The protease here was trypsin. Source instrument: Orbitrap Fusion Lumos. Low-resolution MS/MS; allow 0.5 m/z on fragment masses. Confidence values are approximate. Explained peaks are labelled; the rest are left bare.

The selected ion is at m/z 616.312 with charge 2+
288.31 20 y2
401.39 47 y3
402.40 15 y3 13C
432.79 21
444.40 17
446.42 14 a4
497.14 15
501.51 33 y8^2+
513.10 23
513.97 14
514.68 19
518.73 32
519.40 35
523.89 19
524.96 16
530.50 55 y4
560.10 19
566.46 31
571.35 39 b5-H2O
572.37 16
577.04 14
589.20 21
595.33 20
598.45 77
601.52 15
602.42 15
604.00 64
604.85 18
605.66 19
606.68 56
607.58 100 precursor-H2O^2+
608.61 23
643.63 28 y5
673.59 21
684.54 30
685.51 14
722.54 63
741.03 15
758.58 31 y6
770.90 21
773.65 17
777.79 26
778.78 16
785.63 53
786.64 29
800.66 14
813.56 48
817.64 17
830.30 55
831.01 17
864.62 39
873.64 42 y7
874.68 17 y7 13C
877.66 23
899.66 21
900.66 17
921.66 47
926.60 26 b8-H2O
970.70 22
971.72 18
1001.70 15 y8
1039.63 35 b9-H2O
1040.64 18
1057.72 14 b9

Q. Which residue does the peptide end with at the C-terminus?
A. R (arginine).

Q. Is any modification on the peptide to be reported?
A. No, nothing to report.

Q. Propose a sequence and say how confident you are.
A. ETQDDLELLR
Match confidence: 99%

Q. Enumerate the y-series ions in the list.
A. y2, y3, y4, y5, y6, y7 and y8.

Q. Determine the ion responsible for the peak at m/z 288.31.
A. m/z 288.31 is identified as y2, representing the last 2 residues (LR), charge 1+.

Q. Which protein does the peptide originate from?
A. Probable bifunctional methylthioribulose-1-phosphate dehydratase/enolase-phosphatase E1 (SELMODRAFT_187281, D8TC57), residues 292 to 301 (other genes whose proteins hold it: 1).

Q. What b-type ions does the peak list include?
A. b9.